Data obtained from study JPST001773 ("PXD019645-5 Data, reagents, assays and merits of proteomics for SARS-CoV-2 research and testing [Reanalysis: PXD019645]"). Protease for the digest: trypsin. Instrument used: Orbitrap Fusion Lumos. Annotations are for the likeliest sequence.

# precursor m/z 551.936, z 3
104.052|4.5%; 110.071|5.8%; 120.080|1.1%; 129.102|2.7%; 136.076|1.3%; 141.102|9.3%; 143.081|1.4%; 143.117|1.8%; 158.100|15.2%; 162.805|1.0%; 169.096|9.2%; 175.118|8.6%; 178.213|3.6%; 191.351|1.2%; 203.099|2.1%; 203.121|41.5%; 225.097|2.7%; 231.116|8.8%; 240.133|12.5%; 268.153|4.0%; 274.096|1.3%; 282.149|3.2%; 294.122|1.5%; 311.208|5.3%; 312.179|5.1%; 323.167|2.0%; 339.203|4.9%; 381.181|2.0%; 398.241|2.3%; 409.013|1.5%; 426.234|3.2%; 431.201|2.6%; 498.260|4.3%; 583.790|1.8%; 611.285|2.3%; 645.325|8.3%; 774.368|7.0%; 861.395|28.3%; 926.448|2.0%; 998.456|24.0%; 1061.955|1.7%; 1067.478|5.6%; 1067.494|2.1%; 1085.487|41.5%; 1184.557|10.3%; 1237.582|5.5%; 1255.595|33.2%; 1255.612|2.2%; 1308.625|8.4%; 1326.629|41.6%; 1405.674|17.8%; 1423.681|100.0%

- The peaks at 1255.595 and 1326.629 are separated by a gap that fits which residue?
  The observed gap, 71.034, agrees with the residue mass of alanine (A), 71.037.

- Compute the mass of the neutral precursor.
  Result 1652.786 Da; calc: (m/z − 1.00728) × 3.

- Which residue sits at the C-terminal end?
  R, arginine.

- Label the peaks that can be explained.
  175.118 = y1+, 312.179 = y2+, 498.260 = y3+, 645.325 = y4+, 323.167 = y4++, 774.368 = y5+, 861.395 = y6+, 431.201 = y6++, 998.456 = y7+, 1085.487 = y8+, 1184.557 = y9+, 1255.595 = y10+, 1326.629 = y11+, 1423.681 = y12+, 231.116 = b2+, 1067.478 = y8-H2O+, 1237.582 = y10-H2O+, 1308.625 = y11-H2O+, 1405.674 = y12-H2O+, 203.121 = a2+, 141.102 = internal PA-CO, 143.081 = internal AA, 169.096 = internal PA, 225.097 = internal SH, 240.133 = internal PAA, 339.203 = internal VPAA, 426.234 = internal PAAVS, 104.052 = immonium M, 110.071 = immonium H, 120.080 = immonium F

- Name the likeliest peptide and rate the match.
  MVPAAVSHSEFWHR
P(correct): 99%
Also possible: none

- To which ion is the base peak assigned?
  Identity of m/z 1423.681: y12+ - the last 12 residues (PAAVSHSEFWHR), charge 1+.